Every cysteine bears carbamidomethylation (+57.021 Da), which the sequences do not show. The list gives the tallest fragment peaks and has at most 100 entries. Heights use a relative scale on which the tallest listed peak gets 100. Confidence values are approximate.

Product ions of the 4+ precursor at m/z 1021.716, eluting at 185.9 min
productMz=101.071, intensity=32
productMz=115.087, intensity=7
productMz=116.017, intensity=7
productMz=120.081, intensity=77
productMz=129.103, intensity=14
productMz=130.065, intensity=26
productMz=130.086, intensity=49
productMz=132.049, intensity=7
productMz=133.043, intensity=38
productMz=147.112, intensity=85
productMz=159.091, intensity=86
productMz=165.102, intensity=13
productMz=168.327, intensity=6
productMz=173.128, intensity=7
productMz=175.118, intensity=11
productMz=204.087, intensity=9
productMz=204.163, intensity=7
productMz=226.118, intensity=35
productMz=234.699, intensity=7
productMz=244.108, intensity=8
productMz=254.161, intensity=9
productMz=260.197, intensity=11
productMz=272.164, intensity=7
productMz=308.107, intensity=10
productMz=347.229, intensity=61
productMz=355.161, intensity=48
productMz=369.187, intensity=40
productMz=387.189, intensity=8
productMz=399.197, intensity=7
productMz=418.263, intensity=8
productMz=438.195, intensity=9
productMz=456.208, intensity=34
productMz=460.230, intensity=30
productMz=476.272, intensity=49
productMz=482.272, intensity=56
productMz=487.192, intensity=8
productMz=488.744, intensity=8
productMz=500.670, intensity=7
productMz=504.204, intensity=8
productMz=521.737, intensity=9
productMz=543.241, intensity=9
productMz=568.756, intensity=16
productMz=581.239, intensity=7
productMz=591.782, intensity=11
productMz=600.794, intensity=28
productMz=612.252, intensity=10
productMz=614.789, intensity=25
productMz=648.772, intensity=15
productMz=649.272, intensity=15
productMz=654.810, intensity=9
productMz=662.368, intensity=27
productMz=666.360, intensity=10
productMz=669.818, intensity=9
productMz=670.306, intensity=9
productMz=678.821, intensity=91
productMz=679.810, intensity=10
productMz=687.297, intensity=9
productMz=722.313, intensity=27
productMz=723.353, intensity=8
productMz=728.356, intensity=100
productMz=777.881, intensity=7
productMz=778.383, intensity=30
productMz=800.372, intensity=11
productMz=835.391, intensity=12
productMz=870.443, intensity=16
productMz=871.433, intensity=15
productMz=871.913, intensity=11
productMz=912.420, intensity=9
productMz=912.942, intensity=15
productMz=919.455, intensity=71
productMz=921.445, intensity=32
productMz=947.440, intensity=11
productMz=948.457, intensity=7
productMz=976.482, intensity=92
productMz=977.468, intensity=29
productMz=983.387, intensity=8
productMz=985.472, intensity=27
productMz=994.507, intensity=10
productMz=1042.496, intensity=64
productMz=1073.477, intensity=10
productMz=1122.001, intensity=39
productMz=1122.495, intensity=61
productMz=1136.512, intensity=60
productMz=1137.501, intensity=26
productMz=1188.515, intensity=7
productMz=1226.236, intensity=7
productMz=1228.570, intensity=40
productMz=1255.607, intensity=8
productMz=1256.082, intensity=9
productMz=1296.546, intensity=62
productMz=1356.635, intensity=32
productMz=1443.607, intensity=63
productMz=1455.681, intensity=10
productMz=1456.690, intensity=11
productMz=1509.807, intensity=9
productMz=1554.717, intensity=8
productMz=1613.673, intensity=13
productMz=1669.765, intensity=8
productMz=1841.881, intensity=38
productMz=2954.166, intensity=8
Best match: RPDLPSGFDGWQVVDATPQETSSGIFCCGPCSVESIK
ID confidence: 99%
PTMs: only the fixed ones
Monoisotopic mass: 4082.8449 Da
Bonds covered: 24 of 36
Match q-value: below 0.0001
Organism: Homo sapiens
Measured neutral mass: 4082.835 Da
Order taken from the database: R1-P2, P5-S6, G7-F8, A16-T17, Q19-I25, P30-C31, S32-V33
Peak labels: {"immonium Q": 101.071, "immonium F": 120.081, "y1-H2O": 129.103, "y1-NH3": 130.086, "immonium C(cam)": 133.043, "y1": 147.112, "immonium W": 159.091, "PQ internal": 226.118, "GW internal": 244.108, "b2": 254.161, "y2": 260.197, "FC internal": 308.107, "y3": 347.229, "PQE internal": 355.161, "b3": 369.187, "VDAT internal": 387.189, "TPQE internal": 456.208, "y8++": 460.230, "y4": 476.272, "b4": 482.272, "DGWQ internal": 487.192, "y9++": 488.744, "PQETS internal": 543.241, "y10++": 568.756, "b11++": 614.789, "y11++": 648.772, "y11++ isotope": 649.272, "y6": 662.368, "b6": 666.360, "b12-H2O++": 669.818, "b12-NH3++": 670.306, "b12++": 678.821, "y12++": 722.313, "b13++": 728.356, "b14++": 777.881, "b15++": 835.391, "b8": 870.443, "b17-NH3++": 912.942, "y8": 919.455, "b17++": 921.445, "y9": 976.482, "b9": 985.472, "b10": 1042.496, "y19++": 1073.477, "y20++": 1122.001, "y20++ isotope": 1122.495, "y10": 1136.512, "b11": 1228.570, "b24-H2O++": 1255.607, "b24-NH3++": 1256.082, "y11": 1296.546, "b12": 1356.635, "y12": 1443.607, "b13": 1455.681, "b13 isotope": 1456.690, "b28++": 1554.717, "b15": 1669.765, "b17": 1841.881}

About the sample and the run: Derived from Homo sapiens. The protein sample was treated with trypsin for digestion. Acquisition details: instrument Q Exactive Plus, fragmentation HCD.